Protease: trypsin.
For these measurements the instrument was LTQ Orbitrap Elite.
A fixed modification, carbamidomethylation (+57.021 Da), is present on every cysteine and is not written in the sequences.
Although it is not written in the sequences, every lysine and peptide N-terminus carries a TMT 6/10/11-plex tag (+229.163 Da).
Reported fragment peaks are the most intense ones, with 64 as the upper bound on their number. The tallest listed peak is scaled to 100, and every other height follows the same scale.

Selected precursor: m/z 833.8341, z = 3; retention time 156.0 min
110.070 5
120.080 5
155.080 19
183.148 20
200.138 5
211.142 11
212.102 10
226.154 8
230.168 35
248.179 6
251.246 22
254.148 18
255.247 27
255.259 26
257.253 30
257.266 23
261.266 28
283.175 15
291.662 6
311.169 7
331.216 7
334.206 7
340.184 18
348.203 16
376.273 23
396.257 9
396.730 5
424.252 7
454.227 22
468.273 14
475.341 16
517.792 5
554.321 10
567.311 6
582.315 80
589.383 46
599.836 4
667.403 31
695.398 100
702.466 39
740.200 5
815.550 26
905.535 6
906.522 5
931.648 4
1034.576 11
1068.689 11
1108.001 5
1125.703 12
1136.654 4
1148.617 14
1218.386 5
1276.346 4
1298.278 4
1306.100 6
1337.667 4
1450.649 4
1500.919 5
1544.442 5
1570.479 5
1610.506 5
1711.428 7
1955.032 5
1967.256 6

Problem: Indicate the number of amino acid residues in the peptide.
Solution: The peptide is 19 residues long.

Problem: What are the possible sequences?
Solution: THNIPIENLIGPGVIINVK (confidence 99%)

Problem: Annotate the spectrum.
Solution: 695.398 = b4, 582.315 = b3, 589.383 = y3, 702.466 = y4, 230.168 = cleaved tag, 667.403 = a4, 815.550 = y5, 376.273 = y1, 454.227 = PIEN internal, 183.148 = IP-CO internal, 155.080 = GP internal, 340.184 = PIE internal, 254.148 = PGV internal, 475.341 = y2, 348.203 = b4^2, 1148.617 = b8, 468.273 = b2, 1125.703 = y9, 1034.576 = b7, 1068.689 = y8, 211.142 = IP internal, 554.321 = a3, 212.102 = GPG internal, 331.216 = b1, 311.169 = GPGV internal, 567.311 = PIENL internal, 291.662 = b3^2, 905.535 = b6, 110.070 = H immonium, 396.730 = b5^2, 517.792 = b7^2

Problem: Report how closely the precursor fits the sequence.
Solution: Computed m/z 833.8403, giving -7.4 ppm error.

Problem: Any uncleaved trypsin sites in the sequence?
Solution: Zero missed sites.

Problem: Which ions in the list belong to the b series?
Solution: b1, b2, b3, b4, b5, b6, b7 and b8.